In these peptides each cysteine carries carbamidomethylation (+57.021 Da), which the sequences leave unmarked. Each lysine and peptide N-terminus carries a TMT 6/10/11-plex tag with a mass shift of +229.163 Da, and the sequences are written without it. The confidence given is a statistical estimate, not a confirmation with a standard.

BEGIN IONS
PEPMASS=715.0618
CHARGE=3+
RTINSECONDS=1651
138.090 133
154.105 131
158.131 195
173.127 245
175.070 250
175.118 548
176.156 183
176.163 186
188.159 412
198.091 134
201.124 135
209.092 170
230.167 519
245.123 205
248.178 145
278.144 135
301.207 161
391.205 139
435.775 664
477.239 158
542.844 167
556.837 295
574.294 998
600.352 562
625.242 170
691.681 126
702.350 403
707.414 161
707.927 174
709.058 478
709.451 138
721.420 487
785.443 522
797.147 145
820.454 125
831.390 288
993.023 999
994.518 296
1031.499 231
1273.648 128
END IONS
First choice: AKPDELSIEQPGASSR, very strong
Mods: only the fixed ones; Molecular formula: C86[13C]8H157N23[15N]2O31; Calculated mass: 2142.1686 Da; Error: -2.4 ppm; Cleavages seen: 9 of 15; Precursor neutral mass: 2142.164 Da; Stretches of unproven order: K2-D4, E5-L6, G12-S15
Marked peaks:
173.13 → LS-CO internal
175.07 → SS internal
175.12 → y1
201.12 → LS internal
230.17 → intact tag
245.12 → y2-NH3
301.21 → b1
435.78 → b4(2+)
477.24 → y5
556.84 → b6(2+)
574.29 → y6
600.35 → b7(2+)
702.35 → y7
709.06 → parent-H2O(3+)
721.42 → b9(2+)
785.44 → b10(2+)
831.39 → y8
1031.50 → y10

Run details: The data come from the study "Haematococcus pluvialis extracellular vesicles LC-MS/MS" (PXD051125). Conditions of this sample: organism: Haematococcus pluvialis; material: extracellular vesicles from culture medium; treatment: high light (350 µmol/m2/s) and sodium acetate (45 mM) stress; extract: exosome protein extraction kit, tryptic peptides; method: TMT labelling, HPLC fractionation, LC-MS/MS. Protease for the digest: trypsin.